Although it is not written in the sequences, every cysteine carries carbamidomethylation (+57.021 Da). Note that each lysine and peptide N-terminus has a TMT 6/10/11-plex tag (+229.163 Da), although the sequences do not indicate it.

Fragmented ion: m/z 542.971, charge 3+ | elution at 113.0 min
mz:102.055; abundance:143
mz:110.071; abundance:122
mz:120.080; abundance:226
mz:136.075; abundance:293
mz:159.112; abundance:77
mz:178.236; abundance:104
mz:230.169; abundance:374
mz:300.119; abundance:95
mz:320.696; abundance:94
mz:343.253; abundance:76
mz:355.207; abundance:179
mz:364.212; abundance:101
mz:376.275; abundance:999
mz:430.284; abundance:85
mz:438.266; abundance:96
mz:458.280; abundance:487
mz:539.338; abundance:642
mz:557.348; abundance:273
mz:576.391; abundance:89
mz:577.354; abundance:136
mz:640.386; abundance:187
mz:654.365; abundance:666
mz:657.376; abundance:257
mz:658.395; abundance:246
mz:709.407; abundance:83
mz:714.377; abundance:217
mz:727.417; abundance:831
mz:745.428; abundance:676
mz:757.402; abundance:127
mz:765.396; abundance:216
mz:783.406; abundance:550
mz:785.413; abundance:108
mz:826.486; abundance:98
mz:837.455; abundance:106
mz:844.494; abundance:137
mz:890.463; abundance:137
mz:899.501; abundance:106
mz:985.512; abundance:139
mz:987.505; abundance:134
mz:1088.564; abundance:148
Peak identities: 376.275 y1, 539.338 y2, 654.365 y3, 783.406 y4, 343.253 b1, 458.280 b2, 557.348 b3, 658.395 b4, 745.428 b5, 844.494 b6, 1088.564 b8, 765.396 y4-H2O, 640.386 b4-H2O, 727.417 b5-H2O, 826.486 b6-H2O, 430.284 a2, 102.055 imm E, 136.075 imm Y, 230.169 tag ion
Proposed sequence: LDVTSVEDYK
How sure: near certain, 99%
Other contenders: none close
Mods: only the fixed ones | Molecular formula: C67[13C]8H121N13[15N]2O24 | Theoretical neutral mass: 1625.8918 Da | Share of listed intensity explained: 72% | Backbone bonds with an ion: 9 of 9 | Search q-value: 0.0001 | Measured neutral mass: 1625.891 Da | Residues the ladder does not order: none

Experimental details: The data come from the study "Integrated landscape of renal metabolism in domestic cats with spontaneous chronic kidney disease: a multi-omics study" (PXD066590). The sample material stems from Felis catus. The sample: material: kidney cortex. Digestion: trypsin. Instrument | Orbitrap Fusion Lumos.